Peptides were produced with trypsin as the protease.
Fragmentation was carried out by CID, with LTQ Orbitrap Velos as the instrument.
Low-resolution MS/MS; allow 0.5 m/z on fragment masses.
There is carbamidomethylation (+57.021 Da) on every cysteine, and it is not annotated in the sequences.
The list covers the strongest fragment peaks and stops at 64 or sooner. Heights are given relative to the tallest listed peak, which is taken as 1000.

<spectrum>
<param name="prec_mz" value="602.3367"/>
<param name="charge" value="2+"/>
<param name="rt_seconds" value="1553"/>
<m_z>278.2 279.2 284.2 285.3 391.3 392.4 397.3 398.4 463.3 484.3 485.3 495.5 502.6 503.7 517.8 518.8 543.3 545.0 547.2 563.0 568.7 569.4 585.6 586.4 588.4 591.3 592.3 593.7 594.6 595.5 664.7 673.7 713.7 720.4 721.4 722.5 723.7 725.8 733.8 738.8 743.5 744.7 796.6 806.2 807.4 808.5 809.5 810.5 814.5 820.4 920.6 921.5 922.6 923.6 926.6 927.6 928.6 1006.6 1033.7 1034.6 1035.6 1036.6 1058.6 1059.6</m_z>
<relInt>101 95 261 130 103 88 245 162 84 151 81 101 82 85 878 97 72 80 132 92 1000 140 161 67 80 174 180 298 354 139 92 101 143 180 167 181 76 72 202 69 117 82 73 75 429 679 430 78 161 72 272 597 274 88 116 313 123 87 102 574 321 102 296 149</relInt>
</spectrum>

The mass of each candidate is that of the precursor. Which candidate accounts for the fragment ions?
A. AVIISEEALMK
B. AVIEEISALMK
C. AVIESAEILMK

Candidate A, AVIISEEALMK. Matching b and y ions: 11 for A, 6 for B and 6 for C.

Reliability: 0.99
Peak labels: 278.2 (y2); 391.3 (y3); 591.3 (y5); 720.4 (y6); 807.4 (y7); 920.6 (y8); 1033.7 (y9); 284.2 (b3); 397.3 (b4); 484.3 (b5); 926.6 (b9)